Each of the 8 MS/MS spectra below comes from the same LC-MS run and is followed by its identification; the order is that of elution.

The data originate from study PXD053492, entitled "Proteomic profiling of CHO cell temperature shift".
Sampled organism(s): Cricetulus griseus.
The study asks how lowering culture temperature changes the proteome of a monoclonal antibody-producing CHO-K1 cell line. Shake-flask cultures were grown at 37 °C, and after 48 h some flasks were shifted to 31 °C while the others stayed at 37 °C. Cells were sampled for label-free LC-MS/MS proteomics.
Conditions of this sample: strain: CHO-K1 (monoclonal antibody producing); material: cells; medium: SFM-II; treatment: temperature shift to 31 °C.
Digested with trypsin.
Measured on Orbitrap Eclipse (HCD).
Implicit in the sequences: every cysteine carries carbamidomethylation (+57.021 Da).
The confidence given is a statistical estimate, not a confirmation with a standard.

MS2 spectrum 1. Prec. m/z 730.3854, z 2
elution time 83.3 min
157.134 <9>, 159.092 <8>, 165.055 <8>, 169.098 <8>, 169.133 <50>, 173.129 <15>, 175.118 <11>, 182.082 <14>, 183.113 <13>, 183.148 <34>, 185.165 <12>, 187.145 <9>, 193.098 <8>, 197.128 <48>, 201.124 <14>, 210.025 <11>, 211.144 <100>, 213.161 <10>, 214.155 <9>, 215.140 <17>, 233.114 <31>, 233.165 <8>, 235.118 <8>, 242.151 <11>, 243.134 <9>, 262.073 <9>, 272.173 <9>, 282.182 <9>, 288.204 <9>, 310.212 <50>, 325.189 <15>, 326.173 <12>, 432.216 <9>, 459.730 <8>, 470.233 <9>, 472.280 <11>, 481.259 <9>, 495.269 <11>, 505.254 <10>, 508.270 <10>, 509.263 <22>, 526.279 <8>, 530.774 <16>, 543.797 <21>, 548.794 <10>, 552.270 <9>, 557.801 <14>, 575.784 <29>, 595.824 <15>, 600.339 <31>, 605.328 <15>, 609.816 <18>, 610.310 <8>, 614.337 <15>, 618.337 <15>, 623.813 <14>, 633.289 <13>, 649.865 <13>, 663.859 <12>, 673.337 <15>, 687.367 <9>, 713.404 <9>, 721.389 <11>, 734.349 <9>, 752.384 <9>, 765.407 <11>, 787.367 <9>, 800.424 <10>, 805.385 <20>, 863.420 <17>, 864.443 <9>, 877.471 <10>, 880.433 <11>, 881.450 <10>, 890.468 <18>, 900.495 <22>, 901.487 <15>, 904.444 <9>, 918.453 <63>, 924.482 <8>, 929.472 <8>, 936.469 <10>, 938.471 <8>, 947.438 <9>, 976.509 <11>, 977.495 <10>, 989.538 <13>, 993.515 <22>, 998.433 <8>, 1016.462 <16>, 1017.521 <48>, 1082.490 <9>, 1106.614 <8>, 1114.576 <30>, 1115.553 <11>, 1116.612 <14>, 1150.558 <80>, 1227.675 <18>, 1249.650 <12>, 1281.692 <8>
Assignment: IPVPEDKYTALVD (high)
Precursor mass error: -3.0 ppm
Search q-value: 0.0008
Species: Cricetulus griseus
Order taken from the database: I1-P2, P4-E5, D6-A10
Labelled peaks: 183.148 [a2]; 211.144 [b2]; 233.114 [y2]; 310.212 [b3]; 326.173 [internal VPE]; 548.794 [b10-H2O 2+]; 557.801 [b10 2+]; 575.784 [y10 2+]; 605.328 [b11-H2O 2+]; 614.337 [b11 2+]; 633.289 [internal PEDKY]; 663.859 [b12 2+]; 721.389 [precursor-H2O 2+]; 924.482 [y8]; 1114.576 [b10]; 1150.558 [y10]; 1227.675 [b11]; 1249.650 [y11]

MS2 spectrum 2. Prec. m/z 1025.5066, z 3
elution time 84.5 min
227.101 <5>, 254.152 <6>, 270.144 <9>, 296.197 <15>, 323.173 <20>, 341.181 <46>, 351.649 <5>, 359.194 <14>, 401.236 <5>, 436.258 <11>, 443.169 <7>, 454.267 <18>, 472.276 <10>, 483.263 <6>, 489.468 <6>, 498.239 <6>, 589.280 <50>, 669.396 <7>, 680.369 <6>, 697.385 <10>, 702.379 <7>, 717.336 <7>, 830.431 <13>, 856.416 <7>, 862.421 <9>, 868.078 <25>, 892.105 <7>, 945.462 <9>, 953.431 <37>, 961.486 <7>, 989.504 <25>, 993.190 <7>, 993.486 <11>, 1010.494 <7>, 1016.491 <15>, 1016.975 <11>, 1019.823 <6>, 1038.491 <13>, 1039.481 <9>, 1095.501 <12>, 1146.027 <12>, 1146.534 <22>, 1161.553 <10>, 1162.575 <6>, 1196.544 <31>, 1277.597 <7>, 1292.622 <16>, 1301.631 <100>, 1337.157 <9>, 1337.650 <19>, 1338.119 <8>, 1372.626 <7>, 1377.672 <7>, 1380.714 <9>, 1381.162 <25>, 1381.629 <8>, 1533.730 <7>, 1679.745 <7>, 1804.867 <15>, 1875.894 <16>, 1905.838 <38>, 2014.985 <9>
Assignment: LSLSAPLTTNGLPESTDSKESDLQPSEEK via the M+1 peak (fairly high)
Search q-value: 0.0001
Order taken from the database: L1-S4, P6-L7, G11-L12, P13-E14, S15-S21, P25-K29
Labelled peaks: 227.101 [internal PE]; 296.197 [b3-H2O]; 359.194 [internal SLSA]; 401.236 [b4]; 454.267 [b5-H2O]; 472.276 [b5]; 589.280 [y5]; 717.336 [y6]; 830.431 [y7]; 945.462 [y8]; 953.431 [y17 2+]; 1038.491 [y19 2+]; 1095.501 [y20 2+]; 1146.027 [y21 2+]; 1146.534 [y21 2+ M+1]; 1196.544 [y22 2+]; 1292.622 [y24-H2O 2+]; 1301.631 [y24 2+]; 1337.157 [y25 2+]; 1337.650 [y25 2+ M+1]; 1679.745 [y15]; 1905.838 [y17]

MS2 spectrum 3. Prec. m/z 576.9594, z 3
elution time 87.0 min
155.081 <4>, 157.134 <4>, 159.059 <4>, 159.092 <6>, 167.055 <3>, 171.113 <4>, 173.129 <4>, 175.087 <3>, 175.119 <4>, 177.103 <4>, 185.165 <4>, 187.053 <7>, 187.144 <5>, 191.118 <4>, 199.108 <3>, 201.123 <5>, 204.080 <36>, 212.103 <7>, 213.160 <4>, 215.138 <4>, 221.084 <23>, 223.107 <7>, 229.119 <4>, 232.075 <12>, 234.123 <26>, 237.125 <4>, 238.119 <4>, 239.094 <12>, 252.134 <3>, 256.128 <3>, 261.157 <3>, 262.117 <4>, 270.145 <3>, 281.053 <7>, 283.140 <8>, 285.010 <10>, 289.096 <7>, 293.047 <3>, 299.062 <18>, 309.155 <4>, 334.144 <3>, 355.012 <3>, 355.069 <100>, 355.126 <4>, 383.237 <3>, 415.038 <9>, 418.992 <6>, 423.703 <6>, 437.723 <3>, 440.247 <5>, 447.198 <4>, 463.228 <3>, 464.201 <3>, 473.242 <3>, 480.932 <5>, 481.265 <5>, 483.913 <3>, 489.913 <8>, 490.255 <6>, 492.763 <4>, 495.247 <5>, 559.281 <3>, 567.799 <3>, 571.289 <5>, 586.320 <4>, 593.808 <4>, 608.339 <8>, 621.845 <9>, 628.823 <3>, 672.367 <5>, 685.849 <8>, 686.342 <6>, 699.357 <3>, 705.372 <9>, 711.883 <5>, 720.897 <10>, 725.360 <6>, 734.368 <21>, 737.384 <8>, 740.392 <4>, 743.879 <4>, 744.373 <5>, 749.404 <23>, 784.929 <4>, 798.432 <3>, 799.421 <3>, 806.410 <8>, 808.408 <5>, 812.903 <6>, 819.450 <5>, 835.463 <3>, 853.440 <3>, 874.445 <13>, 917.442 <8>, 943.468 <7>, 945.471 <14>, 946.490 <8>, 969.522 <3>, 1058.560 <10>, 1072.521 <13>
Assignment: CAGPTALLAHEIGFGSK (high)
Precursor mass error: -5.8 ppm
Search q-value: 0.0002
Species: Cricetulus griseus
Order taken from the database: G13-K17
Labelled peaks: 204.080 [a2]; 232.075 [b2]; 238.119 [internal GPT-H2O]; 252.134 [internal PTA-H2O]; 256.128 [internal GPT]; 262.117 [internal GFG]; 270.145 [internal PTA]; 289.096 [b3]; 437.723 [y8 2+]; 473.242 [y9 2+]; 480.932 [y14 3+]; 481.265 [y14 3+ M+1]; 495.247 [y5]; 571.289 [precursor-NH3 3+]; 586.320 [y11 2+]; 608.339 [y6]; 621.845 [y12 2+]; 672.367 [y13 2+]; 711.883 [y14-H2O 2+]; 720.897 [y14 2+]; 737.384 [y7]; 740.392 [y15-H2O 2+]; 749.404 [y15 2+]; 784.929 [y16 2+]; 874.445 [y8]; 945.471 [y9]; 1058.560 [y10]

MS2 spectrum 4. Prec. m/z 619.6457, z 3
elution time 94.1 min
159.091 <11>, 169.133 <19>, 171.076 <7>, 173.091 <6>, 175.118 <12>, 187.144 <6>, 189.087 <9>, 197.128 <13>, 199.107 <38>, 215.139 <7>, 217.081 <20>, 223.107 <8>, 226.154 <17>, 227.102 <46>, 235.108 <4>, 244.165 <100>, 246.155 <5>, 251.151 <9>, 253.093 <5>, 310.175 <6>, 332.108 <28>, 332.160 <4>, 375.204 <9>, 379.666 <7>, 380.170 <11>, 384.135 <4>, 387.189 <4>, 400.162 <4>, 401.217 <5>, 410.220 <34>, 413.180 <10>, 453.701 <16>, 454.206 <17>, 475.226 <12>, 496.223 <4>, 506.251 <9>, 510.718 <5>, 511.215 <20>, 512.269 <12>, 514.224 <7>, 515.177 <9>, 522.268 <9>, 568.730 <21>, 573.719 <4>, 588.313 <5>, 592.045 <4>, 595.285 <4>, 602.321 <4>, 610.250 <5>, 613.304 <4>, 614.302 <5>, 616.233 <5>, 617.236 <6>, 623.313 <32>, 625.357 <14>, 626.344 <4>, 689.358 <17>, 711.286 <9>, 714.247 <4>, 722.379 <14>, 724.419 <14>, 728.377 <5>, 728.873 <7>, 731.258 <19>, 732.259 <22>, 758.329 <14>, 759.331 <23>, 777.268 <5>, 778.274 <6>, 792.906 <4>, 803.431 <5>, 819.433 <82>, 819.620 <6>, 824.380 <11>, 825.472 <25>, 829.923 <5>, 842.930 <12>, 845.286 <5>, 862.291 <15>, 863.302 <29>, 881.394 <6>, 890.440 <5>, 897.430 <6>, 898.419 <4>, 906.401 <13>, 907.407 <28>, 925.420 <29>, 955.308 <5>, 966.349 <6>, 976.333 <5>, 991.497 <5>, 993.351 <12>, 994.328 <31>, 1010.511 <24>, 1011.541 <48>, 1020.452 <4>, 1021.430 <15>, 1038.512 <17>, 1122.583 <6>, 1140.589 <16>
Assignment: TATQSAEITIPVTFEAR with a sodium ion in place of a proton (+21.982 Da) (unlocalised) (fairly high)
Labelled peaks: 173.091 [b2]; 175.118 [y1]; 246.155 [y2]; 375.204 [y3]; 401.217 [y7-H2O 2+]; 410.220 [y7 2+]; 522.268 [y4]; 623.313 [y5]; 711.286 [b7]; 722.379 [y6]; 728.377 [y13 2+]; 728.873 [y13 2+ M+1]; 819.433 [y7]; 824.380 [b8]; 842.930 [y15 2+]; 897.430 [a9]; 907.407 [b9-H2O]; 925.420 [b9]; 1010.511 [a10]; 1038.512 [b10]

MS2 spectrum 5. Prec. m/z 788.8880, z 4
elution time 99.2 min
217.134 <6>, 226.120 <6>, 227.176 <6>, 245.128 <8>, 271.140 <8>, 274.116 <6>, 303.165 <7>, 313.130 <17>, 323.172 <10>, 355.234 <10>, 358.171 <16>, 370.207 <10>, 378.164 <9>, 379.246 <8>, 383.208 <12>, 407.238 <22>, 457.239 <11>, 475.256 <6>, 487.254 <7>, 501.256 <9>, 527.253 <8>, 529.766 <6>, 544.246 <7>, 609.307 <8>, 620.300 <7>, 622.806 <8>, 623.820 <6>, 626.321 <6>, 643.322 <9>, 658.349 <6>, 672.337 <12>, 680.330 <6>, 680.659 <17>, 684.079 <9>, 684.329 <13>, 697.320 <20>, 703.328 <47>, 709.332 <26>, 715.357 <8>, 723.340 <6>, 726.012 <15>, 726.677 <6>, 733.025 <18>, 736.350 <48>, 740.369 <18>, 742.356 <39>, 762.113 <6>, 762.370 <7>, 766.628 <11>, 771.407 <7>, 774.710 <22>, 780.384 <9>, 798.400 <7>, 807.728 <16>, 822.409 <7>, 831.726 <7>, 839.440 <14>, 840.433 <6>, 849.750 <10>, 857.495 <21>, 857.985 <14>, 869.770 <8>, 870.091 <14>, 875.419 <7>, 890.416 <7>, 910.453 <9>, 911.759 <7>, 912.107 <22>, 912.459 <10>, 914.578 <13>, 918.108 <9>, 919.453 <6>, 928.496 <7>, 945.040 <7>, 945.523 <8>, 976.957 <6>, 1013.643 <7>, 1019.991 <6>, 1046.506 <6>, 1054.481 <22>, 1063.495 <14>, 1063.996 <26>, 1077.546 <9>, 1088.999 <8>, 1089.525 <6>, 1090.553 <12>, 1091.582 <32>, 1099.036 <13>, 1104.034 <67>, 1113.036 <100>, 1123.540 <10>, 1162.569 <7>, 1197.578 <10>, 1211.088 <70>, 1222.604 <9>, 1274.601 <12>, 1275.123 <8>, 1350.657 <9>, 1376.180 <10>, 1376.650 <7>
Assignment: LGVHPLSCHGWVLGEHGDSSVPVWSGVNVA (fairly high)
Precursor mass error: -2.2 ppm
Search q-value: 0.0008
Order taken from the database: L1-H4, P5-H9, L13-S19, S25-G26, N28-A30
Labelled peaks: 271.140 [internal GVN]; 303.165 [y3]; 358.171 [internal SGVN]; 370.207 [internal GVNV]; 379.246 [a4]; 383.208 [internal PVW]; 407.238 [b4]; 501.256 [b9 2+]; 529.766 [b10 2+]; 622.806 [b11 2+]; 672.337 [b12 2+]; 680.330 [b19 3+]; 709.332 [b20 3+]; 742.356 [b21 3+]; 774.710 [b22 3+]; 807.728 [b23 3+]; 869.770 [b24 3+]; 928.496 [y9]; 1019.991 [b19 2+]; 1054.481 [b20-H2O 2+]; 1063.495 [b20 2+]; 1063.996 [b20 2+ M+1]; 1104.034 [b21-H2O 2+]; 1113.036 [b21 2+]; 1211.088 [b23 2+]; 1376.180 [b26 2+]

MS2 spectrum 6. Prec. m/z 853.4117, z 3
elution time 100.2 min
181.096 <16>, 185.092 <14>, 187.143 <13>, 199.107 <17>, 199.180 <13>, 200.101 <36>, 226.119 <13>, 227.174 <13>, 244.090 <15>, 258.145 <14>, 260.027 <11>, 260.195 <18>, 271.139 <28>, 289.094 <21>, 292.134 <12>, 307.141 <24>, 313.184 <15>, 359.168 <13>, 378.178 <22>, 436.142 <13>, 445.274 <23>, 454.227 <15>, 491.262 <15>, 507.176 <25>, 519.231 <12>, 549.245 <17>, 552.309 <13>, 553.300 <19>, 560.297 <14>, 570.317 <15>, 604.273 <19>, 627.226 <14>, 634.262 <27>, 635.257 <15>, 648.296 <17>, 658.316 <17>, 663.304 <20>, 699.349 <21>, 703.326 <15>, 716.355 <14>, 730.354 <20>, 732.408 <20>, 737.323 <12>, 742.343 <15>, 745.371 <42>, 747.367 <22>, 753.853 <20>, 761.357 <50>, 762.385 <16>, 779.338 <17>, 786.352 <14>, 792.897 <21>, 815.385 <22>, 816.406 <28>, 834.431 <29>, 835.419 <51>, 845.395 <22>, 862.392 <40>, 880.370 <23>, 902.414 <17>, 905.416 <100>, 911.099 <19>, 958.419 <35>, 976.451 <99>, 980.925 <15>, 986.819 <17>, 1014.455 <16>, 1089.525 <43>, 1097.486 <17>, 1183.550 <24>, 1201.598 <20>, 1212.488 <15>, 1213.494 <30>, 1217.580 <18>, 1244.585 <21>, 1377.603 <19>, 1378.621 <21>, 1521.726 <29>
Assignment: QALSAVYTPTFCQLACGQDGQLK via the M+2 peak (high)
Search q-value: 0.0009
Order taken from the database: Q1-A2, S4-V6, Y7-T8, P9-F11, G17-Q18, G20-Q21, L22-K23
Labelled peaks: 200.101 [b2]; 258.145 [internal SAV]; 260.195 [y2]; 289.094 [internal ACG]; 313.184 [b3]; 445.274 [y4]; 454.227 [b5-NH3]; 549.245 [internal FCQL]; 552.309 [b6-H2O]; 553.300 [b6-NH3]; 560.297 [y5]; 570.317 [b6]; 634.262 [internal PTFCQ]; 716.355 [b7-NH3]; 745.371 [y7]; 816.406 [b8-H2O]; 834.431 [b8]; 905.416 [y8]; 958.419 [y9-H2O]; 976.451 [y9]; 1089.525 [y10]; 1217.580 [y11]; 1377.603 [y12]

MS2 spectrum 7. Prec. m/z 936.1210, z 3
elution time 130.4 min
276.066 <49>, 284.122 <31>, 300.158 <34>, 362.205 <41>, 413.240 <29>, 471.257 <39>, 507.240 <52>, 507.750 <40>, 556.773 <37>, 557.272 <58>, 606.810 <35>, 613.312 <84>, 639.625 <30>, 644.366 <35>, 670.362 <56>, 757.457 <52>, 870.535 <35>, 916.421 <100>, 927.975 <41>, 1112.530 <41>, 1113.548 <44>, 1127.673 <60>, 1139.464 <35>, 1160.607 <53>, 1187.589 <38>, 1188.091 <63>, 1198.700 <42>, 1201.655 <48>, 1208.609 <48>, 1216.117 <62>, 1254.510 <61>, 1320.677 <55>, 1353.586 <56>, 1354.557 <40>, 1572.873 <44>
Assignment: ATSHQDYIPVLLLVDDFEEQENTK via the M+2 peak (fairly high)
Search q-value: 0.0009
Order taken from the database: A1-I8, D16-E21, N22-K24
Labelled peaks: 362.205 [y3]; 507.240 [b9 2+]; 556.773 [b10 2+]; 557.272 [b10 2+ M+1]; 613.312 [b11 2+]; 916.421 [b8]; 1112.530 [b10]; 1139.464 [y9]; 1208.609 [b11-NH3]; 1254.510 [y10]; 1320.677 [b12-H2O]; 1353.586 [y11]

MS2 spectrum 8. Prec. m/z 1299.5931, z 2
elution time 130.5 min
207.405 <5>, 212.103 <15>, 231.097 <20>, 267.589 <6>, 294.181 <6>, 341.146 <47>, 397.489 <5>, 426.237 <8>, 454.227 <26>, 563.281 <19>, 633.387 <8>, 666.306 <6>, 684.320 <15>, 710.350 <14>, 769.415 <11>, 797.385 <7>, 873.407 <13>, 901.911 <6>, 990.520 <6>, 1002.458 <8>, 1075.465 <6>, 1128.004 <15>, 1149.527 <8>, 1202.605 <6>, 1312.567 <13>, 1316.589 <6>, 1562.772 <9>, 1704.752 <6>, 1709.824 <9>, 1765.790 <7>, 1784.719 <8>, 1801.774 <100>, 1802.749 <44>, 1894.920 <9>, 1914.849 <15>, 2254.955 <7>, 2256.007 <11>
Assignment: TEIPNELPYNDYFEYFGPDFK (high)
Precursor mass error: +3.0 ppm
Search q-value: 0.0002
Order taken from the database: T1-E2, P4-E6, P8-Y12, G17-D19, F20-K21
Labelled peaks: 212.103 [internal PN]; 231.097 [b2]; 294.181 [y2]; 341.146 [internal PNE]; 454.227 [internal EIPN]; 563.281 [y5]; 666.306 [b6-H2O]; 684.320 [b6]; 710.350 [y6]; 873.407 [y7]; 1002.458 [y8]; 1128.004 [y18 2+]; 1149.527 [y9]; 1801.774 [y14]; 1914.849 [y15]